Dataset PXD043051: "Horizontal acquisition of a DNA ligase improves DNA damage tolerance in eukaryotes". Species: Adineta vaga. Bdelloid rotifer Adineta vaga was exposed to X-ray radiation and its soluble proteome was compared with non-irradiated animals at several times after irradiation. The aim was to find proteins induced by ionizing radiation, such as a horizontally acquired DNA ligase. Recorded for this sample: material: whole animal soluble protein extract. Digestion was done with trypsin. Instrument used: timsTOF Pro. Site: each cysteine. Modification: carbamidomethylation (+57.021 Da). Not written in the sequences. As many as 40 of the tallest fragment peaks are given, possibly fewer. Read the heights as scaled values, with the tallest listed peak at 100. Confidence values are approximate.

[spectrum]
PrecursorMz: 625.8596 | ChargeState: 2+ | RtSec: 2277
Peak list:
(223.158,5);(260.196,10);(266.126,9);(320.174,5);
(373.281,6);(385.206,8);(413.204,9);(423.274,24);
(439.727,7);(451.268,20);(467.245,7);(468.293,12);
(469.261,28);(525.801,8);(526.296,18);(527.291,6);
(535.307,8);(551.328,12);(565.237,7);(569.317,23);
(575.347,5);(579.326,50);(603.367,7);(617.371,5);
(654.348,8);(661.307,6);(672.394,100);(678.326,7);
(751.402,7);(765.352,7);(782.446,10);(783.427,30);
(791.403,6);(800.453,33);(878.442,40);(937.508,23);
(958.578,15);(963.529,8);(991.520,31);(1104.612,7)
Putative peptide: ISLHQPSDIIK
Posterior probability: 0.50
Lower-ranked matches: ISLHQPSDILK (0.50)
Leucine and isoleucine cannot be told apart here.
Matched peaks, assuming the first:
| m/z | ion |
|---|---|
| 260.196 | y2 |
| 373.281 | y3 |
| 575.347 | y5 |
| 672.394 | y6 |
| 800.453 | y7 |
| 937.508 | y8 |
| 469.261 | y8^2 |
| 525.801 | y9^2 |
| 569.317 | y10^2 |
| 451.268 | b4 |
| 579.326 | b5 |
| 878.442 | b8 |
| 439.727 | b8^2 |
| 991.520 | b9 |
| 1104.612 | b10 |
| 782.446 | y7-18 |
| 783.427 | y7-17 |
| 423.274 | a4 |
| 551.328 | a5 |
| 963.529 | a9 |
| 266.126 | int HQ |
| 413.204 | int PSDI |